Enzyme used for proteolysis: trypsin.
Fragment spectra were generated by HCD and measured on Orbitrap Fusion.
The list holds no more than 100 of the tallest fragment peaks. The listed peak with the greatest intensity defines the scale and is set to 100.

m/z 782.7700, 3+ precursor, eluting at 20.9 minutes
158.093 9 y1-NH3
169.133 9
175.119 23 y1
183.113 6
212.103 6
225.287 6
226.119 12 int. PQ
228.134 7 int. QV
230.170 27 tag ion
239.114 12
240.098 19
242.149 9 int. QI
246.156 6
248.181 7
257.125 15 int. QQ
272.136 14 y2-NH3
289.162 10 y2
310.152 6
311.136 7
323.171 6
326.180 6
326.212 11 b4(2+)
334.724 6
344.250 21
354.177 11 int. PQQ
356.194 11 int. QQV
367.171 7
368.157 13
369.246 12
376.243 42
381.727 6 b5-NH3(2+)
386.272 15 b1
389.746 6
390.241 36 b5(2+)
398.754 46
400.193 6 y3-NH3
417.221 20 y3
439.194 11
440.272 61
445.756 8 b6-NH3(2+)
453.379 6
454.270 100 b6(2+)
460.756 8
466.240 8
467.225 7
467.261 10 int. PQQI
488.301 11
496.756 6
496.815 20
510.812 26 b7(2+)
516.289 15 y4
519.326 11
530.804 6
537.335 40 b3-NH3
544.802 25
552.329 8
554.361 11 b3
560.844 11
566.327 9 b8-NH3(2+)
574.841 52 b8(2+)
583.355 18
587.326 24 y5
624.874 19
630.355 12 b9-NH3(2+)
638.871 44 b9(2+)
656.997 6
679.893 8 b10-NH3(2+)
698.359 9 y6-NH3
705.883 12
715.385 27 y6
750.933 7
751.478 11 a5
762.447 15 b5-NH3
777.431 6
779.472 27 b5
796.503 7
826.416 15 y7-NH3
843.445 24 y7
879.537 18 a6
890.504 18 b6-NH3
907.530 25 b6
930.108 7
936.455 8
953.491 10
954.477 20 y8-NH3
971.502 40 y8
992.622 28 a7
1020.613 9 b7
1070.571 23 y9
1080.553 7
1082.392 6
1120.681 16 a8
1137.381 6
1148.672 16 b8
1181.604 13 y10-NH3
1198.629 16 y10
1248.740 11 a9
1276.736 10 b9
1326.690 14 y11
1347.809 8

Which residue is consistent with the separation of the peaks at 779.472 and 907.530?
The peaks are 128.058 apart, matching glutamine (Q) with residue mass 128.059.

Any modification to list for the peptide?
Yes - a TMT 6/10/11-plex tag on the N-terminus.

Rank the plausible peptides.
(+229.16)-RPAPQQIQQVQQQAVQNR
Confidence: 0.99

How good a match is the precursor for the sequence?
The m/z calculates to 782.7699, so the error is +0.1 ppm.

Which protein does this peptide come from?
SWI/SNF related, matrix associated, actin dependent regulator of chromatin, subfamily d, member 1 (Smarcd1, D3ZBS9), residues 177 to 194.